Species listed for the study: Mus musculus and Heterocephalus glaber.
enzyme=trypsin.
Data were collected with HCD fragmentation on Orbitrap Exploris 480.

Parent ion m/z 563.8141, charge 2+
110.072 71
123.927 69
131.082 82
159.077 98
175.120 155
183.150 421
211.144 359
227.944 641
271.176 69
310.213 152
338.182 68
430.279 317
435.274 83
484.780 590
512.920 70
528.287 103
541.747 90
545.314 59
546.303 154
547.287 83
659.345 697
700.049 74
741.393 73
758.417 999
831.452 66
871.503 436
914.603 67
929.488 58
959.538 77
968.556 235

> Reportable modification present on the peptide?
No, nothing to report.

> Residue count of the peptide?
The peptide is 11 residues long.

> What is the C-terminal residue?
R = arginine.

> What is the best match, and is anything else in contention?
ASPLVNDGVVR
Certainty: 0.99

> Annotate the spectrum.
y7 at 758.42; y6 at 659.35; y9^2 at 484.78; y8 at 871.50; int(PL-CO) at 183.15; int(PL) at 211.14; y4 at 430.28; y9 at 968.56; y1 at 175.12; int(PLV) at 310.21; b2 at 159.08; a2 at 131.08; y7-NH3 at 741.39